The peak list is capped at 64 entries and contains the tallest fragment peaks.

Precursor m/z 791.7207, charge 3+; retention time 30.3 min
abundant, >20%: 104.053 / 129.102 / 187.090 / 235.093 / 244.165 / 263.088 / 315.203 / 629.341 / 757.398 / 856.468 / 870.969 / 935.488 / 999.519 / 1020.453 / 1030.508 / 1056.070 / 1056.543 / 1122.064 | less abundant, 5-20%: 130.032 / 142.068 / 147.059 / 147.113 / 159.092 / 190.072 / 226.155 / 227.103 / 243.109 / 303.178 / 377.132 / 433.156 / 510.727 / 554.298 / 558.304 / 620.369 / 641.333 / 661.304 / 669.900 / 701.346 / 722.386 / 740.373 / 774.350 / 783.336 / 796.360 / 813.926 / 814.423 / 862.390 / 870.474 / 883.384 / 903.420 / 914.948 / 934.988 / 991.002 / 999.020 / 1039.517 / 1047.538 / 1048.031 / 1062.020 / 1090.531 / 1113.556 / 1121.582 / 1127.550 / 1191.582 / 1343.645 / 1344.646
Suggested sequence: MMNQELRPETLC[Propionamide]VQAGWAPK
Certainty: 0.90
PTMs: propionamide on C12; Chemical formula: C102H165N29O30S3; Theoretical neutral mass: 2372.1439 Da; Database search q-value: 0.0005; Protein's organism: Akkermansia muciniphila; Neutral mass: 2372.140 Da; Order not fixed by the main ion series: P8-L11, G16-W17
Matched peaks: y2 at 244.17, a2 at 235.09, imm. M at 104.05, y7 at 757.40, b2 at 263.09, y3 at 315.20, y6 at 629.34, y9 at 1030.51, y8 at 856.47, y1-H2O at 129.10, y5 at 558.30, y16²⁺ at 934.99, y15²⁺ at 870.47, b7 at 903.42, imm. W at 159.09, y7-NH3 at 740.37, y1 at 147.11, y2-H2O at 226.16, b3 at 377.13, y17²⁺ at 999.02, b11+i at 1344.65, y14²⁺ at 813.93, NQ internal at 243.11, b11 at 1343.65, PE internal at 227.10

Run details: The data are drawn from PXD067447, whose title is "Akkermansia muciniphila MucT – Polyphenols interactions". The origin of the sample is Akkermansia muciniphila ATCC BAA-835. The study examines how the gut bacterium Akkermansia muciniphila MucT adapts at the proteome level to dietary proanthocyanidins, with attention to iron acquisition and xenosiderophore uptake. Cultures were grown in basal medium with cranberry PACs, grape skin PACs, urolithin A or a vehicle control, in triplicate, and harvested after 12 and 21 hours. Sample details: strain: MucT (ATCC BAA-835); material: cells; medium: basal medium; treatment: vehicle control; time: 12 h. Protease: trypsin. Spectra from Orbitrap Exploris 480, fragmentation method HCD.